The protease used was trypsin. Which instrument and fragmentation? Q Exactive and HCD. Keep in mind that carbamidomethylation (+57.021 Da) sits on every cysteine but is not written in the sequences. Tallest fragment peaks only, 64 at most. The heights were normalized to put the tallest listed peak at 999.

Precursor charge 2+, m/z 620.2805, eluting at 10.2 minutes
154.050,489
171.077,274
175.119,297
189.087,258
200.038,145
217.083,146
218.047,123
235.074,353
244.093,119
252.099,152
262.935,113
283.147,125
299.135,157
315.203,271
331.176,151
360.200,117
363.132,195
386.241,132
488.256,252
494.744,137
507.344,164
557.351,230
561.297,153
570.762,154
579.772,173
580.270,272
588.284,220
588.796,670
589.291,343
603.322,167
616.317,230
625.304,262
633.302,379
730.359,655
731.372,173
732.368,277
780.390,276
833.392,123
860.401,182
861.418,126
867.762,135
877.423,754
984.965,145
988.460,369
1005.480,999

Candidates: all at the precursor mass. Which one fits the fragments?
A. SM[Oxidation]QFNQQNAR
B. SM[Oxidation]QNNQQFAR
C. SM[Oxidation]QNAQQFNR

Candidate A: SM[Oxidation]QFNQQNAR.

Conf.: very high, 99%
Peak identities: 1005.480 y8, 877.423 y7, 730.359 y6, 988.460 y8-NH3, 235.074 b2, 175.119 y1, 171.077 b2-CH4SO, 488.256 y4, 616.317 y5, 588.284 precursor-CH4SO++, 363.132 b3, 860.401 y7-NH3, 299.135 b3-CH4SO, 360.200 y3